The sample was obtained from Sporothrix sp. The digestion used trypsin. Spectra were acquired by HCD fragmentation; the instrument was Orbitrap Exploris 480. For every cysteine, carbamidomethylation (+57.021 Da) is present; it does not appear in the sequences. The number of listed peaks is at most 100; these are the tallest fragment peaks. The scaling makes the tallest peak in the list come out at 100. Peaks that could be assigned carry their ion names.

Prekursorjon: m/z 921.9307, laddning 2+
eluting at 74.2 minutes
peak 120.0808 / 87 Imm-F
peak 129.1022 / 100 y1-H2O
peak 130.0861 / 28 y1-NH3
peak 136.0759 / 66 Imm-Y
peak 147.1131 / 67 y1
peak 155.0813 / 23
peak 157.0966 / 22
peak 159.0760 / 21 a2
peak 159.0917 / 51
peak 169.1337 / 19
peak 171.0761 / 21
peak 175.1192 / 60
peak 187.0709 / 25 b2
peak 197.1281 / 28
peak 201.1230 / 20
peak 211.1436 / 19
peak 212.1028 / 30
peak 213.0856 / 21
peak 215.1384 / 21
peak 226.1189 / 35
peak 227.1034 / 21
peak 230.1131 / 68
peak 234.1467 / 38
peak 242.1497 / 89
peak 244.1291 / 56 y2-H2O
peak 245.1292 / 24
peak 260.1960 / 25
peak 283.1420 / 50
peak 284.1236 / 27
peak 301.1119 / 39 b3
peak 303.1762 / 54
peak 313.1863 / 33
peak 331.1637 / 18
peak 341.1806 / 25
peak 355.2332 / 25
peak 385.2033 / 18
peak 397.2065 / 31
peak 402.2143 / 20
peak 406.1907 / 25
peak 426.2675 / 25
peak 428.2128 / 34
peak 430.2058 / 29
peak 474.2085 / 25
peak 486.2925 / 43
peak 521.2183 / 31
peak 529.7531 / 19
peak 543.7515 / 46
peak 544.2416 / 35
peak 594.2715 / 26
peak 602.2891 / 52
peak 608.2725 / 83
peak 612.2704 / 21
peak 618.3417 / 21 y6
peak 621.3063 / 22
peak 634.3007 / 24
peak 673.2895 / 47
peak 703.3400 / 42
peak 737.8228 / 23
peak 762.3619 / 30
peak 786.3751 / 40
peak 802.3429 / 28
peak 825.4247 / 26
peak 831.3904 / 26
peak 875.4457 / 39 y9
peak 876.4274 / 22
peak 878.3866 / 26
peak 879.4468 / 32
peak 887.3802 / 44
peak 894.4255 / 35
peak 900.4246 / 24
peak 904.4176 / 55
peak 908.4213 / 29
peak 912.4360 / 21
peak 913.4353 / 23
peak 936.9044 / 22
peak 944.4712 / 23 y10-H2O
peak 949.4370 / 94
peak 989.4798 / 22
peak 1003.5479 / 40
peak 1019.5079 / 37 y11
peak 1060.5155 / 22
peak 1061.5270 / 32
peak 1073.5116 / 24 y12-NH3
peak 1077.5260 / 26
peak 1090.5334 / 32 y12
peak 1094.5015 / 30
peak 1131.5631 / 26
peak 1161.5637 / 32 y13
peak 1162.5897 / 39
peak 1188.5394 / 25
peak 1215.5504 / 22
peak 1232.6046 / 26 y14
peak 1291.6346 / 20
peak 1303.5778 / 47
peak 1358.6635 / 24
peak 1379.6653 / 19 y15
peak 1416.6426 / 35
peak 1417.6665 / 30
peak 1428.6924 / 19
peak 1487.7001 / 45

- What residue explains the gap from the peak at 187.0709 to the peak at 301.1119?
  With a residue mass of 114.0429, asparagine (N) matches the gap of 114.0410.

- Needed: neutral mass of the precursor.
  A neutral mass of 1841.847 Da follows from (m/z − 1.00728) × 2.

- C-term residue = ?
  Lysine (K)

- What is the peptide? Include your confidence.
  DANYFAAAGSAADAATIDK
Match probability: 99%
Probable co-eluting peptide: GALIAIDDELQTPSDQR [z=2] - 175.12 = y1; 242.15 = b3; 303.18 = y2; 355.23 = b4; 426.27 = b5; 602.29 = y5; 831.39 = y7; 1188.54 = y10; 1303.58 = y11; 1487.70 = y13